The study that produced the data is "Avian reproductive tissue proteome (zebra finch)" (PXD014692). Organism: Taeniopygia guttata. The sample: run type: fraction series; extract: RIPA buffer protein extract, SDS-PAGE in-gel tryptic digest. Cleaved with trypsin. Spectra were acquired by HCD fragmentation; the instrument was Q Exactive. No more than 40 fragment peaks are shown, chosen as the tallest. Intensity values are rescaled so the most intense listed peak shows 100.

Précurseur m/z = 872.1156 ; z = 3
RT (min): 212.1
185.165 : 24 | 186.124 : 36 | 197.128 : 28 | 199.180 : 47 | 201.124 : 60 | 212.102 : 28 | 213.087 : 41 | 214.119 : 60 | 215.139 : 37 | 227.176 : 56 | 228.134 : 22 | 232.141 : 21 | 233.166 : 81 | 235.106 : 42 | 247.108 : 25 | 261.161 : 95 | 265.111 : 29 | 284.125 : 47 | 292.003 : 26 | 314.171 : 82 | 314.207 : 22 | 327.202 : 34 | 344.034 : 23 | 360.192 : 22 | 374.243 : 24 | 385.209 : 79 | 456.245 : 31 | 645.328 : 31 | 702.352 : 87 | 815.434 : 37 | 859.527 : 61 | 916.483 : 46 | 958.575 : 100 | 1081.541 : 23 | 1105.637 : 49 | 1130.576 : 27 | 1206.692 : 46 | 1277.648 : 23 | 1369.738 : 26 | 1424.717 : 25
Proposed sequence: [+42.0106]-SALAANPNNPVVFFDVTIGGQEVGR [0.90]
Mods: acetylation on the N-terminus
Elemental formula: C116H180N32O37
Monoisotopic mass: 2613.3187 Da
Explained intensity: 33%
Cleavages seen: 11 of 24
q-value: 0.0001
Source protein: Peptidyl-prolyl cis-trans isomerase (PPIH, H1A3T3)
Protein's organism: Taeniopygia guttata
Precursor neutral mass: 2613.325 Da
Ion assignments: 232.141 y2, 645.328 y6, 702.352 y7, 815.434 y8, 916.483 y9, 1130.576 y11, 1277.648 y12, 1424.717 y13, 314.171 b3, 385.209 b4, 456.245 b5, 228.134 internal IGG, 314.207 internal VTI, 327.202 internal ALAA